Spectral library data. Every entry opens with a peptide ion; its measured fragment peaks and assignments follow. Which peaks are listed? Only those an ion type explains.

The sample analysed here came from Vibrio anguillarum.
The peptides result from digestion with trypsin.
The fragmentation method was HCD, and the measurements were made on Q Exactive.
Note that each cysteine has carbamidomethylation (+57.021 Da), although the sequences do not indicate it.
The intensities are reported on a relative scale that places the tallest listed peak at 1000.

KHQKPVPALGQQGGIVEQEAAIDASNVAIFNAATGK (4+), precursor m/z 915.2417
  (257.124 | 83) <internal QQ>
  (258.108 | 411) <internal EQ>
  (262.118 | 115) <internal FN>
  (266.124 | 71) <internal HQ>
  (266.161 | 94) <b(2)>
  (268.166 | 70) <internal VPA>
  (274.103 | 57) <internal DAS>
  (282.182 | 53) <internal PAL>
  (285.156 | 64) <internal NVA>
  (300.156 | 137) <internal AID>
  (301.151 | 61) <internal SNV>
  (305.182 | 491) <y(3)>
  (329.145 | 107) <internal QEA>
  (333.156 | 130) <internal FNA>
  (339.166 | 67) <internal VEQ-H2O>
  (357.177 | 57) <internal VEQ>
  (358.208 | 68) <y(4)-H2O>
  (369.141 | 112) <internal EQE-H2O>
  (371.193 | 95) <internal AAID>
  (372.190 | 64) <internal ASNV>
  (376.220 | 277) <y(4)>
  (387.150 | 112) <internal EQE>
  (394.219 | 93) <b(3)>
  (404.193 | 80) <internal FNAA>
  (447.257 | 237) <y(5)>
  (486.219 | 62) <internal VEQE>
  (500.310 | 69) <b(9)++>
  (522.314 | 62) <b(4)>
  (543.291 | 62) <y(6)-H2O>
  (561.300 | 416) <y(6)>
  (592.849 | 75) <b(11)++>
  (656.881 | 107) <b(12)++>
  (675.701 | 231) <b(19)+++>
  (676.035 | 318) <b(19)+++ 13C>
  (699.380 | 139) <b(20)+++>
  (699.714 | 208) <b(20)+++ 13C>
  (708.368 | 745) <y(7)>
  (713.899 | 131) <b(14)++>
  (718.437 | 170) <b(6)>
  (723.058 | 139) <b(21)+++>
  (770.442 | 381) <b(15)++>
  (799.096 | 56) <b(23)+++>
  (799.429 | 148) <b(23)+++ 13C>
  (819.974 | 299) <b(16)++>
  (821.451 | 439) <y(8)>
  (873.443 | 110) <y(18)-NH3++>
  (884.499 | 191) <b(17)++>
  (884.999 | 263) <b(17)++ 13C>
  (892.489 | 1000) <y(9)>
  (922.825 | 61) <b(27)+++>
  (948.528 | 147) <b(18)++>
  (991.557 | 150) <y(10)>
  (1013.048 | 163) <b(19)++>
  (1048.572 | 135) <b(20)++>
  (1049.071 | 193) <b(20)++ 13C>
  (1075.572 | 150) <b(21)-NH3++>
  (1084.085 | 429) <b(21)++>
  (1105.593 | 100) <y(11)>
  (1140.631 | 178) <b(22)++>
  (1192.632 | 146) <y(12)>
  (1198.137 | 65) <b(23)++>
  (1378.697 | 118) <y(14)>
How sure: 0.99